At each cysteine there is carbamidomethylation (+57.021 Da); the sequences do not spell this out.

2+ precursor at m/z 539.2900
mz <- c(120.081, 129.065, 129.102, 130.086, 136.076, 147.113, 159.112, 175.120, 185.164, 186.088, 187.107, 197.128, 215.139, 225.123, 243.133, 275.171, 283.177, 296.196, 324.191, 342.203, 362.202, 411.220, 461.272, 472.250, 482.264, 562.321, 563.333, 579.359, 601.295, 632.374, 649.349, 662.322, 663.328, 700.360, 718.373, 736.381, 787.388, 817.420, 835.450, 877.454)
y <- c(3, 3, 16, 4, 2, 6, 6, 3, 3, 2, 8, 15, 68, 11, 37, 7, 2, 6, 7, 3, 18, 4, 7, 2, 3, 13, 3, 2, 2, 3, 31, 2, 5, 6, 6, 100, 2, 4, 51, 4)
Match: ELVSSTVSGAK (confidence 99%)
PTMs: none | Formula: C45H80N12O18 | Calculated mass: 1076.5714 Da | Mass error: -5.5 ppm | Share of listed intensity explained: 84% | Bonds covered: 8 of 10 | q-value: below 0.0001 | Order not shown by the fragments: E1-L2, G9-A10
Matched peaks: y8 (736.381) | a2 (215.139) | y9 (835.450) | b2 (243.133) | y7 (649.349) | y4 (362.202) | y1-H2O (129.102) | y6 (562.321) | b2-H2O (225.123) | VS internal (187.107) | b3-H2O (324.191) | y3 (275.171) | y5 (461.272) | y1 (147.113) | y8-H2O (718.373) | VS-CO internal (159.112) | b4-H2O (411.220) | y1-NH3 (130.086) | GA internal (129.065) | b3 (342.203)

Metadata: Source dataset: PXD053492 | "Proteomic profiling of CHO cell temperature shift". The origin of the sample is Cricetulus griseus. Conditions of this sample: strain: CHO-K1 (monoclonal antibody producing); material: cells; medium: SFM-II; treatment: 37 °C (no shift). The proteins had been digested by trypsin. Instrument: Orbitrap Eclipse; fragmentation: HCD.